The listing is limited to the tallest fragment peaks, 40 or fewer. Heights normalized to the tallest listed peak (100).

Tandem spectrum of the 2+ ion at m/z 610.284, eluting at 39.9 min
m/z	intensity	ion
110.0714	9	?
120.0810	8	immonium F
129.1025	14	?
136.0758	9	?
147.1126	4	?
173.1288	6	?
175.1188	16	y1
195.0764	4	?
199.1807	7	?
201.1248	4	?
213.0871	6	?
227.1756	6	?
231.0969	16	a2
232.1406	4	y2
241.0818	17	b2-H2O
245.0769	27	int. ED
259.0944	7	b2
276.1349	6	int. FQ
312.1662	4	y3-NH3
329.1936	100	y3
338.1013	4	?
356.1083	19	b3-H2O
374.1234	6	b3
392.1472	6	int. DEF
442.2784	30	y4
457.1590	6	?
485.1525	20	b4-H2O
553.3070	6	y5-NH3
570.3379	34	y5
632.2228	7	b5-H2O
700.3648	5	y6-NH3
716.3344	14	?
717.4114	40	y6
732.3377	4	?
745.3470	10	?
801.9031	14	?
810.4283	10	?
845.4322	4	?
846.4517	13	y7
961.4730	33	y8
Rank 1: EEDEFQIPGR, 99%
PTMs: none | Molecular formula: C52H78N14O20 | Calculated monoisotopic mass: 1218.5517 Da | Intensity explained: 76% | Order not fixed by the main ion series: none

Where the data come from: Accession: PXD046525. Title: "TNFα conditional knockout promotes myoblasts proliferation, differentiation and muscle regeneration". Sample species: Mus musculus. The sample: material: primary myoblasts; genotype: floxed control (Tnf flox); time: 2 days differentiation; extract: cytoplasmic protein fraction. Peptides were generated by digestion with trypsin. Acquired on Orbitrap Exploris 480 with HCD.